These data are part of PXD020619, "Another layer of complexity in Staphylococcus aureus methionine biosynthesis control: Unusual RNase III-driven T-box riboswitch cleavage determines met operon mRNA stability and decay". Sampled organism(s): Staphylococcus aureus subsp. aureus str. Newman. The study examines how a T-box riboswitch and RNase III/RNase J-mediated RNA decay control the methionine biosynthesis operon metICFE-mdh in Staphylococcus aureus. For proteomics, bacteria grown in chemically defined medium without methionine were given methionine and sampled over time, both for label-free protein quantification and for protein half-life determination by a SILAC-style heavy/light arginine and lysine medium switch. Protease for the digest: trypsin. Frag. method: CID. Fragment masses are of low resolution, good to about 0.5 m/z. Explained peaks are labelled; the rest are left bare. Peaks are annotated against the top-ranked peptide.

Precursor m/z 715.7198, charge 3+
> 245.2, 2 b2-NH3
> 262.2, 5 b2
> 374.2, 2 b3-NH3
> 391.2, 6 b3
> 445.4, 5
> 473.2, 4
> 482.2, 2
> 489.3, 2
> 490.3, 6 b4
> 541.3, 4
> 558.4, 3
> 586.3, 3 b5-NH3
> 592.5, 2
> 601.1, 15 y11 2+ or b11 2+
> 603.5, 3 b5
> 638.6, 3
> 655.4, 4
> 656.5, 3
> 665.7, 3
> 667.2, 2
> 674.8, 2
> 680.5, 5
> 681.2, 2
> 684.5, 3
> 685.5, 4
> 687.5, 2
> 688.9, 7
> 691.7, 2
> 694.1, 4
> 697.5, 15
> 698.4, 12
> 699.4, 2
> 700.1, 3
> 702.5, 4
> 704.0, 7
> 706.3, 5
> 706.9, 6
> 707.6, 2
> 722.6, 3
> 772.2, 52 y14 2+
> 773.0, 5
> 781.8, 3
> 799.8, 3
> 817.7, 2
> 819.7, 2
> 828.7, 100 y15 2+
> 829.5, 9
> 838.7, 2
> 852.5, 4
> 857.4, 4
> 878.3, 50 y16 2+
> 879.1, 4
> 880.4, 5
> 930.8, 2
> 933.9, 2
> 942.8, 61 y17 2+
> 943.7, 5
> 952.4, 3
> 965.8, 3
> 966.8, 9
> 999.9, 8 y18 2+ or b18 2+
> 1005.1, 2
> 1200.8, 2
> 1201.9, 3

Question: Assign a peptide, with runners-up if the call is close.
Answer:
1. FNEVLVNEPSAKDTVEILK (prob. 0.99)